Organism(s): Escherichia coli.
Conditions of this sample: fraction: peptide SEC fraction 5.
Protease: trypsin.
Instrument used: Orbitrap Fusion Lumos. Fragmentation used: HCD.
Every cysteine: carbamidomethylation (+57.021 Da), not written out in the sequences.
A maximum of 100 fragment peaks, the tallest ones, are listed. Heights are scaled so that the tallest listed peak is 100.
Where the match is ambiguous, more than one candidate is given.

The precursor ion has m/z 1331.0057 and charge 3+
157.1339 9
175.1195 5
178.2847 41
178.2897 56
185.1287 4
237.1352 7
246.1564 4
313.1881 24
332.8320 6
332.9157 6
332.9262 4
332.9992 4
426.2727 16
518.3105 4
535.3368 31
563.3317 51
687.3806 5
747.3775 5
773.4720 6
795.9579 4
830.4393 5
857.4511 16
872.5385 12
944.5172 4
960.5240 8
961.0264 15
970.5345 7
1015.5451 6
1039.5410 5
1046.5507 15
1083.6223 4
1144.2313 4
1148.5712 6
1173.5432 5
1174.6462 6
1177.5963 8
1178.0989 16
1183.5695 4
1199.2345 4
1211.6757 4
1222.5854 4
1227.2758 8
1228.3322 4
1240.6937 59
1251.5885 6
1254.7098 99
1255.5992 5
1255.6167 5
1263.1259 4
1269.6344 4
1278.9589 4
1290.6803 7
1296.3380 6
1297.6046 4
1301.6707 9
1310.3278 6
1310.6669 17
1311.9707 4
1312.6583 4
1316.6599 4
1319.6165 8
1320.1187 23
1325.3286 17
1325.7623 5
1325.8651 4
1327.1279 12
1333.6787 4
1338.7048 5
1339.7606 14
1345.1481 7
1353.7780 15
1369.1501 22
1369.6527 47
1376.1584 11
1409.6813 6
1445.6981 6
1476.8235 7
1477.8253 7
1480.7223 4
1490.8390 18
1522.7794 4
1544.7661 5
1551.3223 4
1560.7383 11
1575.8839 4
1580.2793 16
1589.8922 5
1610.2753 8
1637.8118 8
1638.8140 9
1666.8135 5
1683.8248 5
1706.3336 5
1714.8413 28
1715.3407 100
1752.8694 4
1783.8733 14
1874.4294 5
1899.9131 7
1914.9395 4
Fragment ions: y1 175.12, y2 246.16, y6 687.38, y7 830.44, y11 1254.71, y12 1353.78, y13 1490.84, y14 1589.89, y17++ 960.52, y19++ 1046.55, y21++ 1177.60, y31++ 1714.84, y34+++ 1269.63, b2 185.13, b3 313.19, b4 426.27, b5 563.33, b7 773.47, b8 872.54, b11 1174.65, b14 1522.78, b15 1637.81, b17 1899.91, b24++ 1319.62, b25++ 1369.15, y31-NH3++ 1706.33, b9-NH3 1015.55, a2 157.13, a5 535.34, prec-NH3+++ 1325.33, y17++ isotope 961.03, y21++ isotope 1178.10, b24++ isotope 1320.12, b25++ isotope 1369.65, b15 isotope 1638.81, y31++ isotope 1715.34
Interpretation: AIQLHPLVCAAYNADFDGDQMAVHVPLTLE(+14.02)AQLEAR 85%; else something unlisted 15%
Mods: methylation on E30 | Molecular formula: C176H276N48O54S2 | Monoisotopic mass: 3989.9768 Da | Share of listed intensity explained: 55% | Bond coverage: 19 of 35 | Source protein: DNA-directed RNA polymerase subunit beta' (rpoC, P0A8T8) | Taxon: Escherichia coli | Observed mass: 3989.995 Da | Residues the ladder does not order: A1-I2, P6-L7, C9-A11, Y12-A14, F16-D17, G18-D19, Q20-A22, P26-L29, A31-E34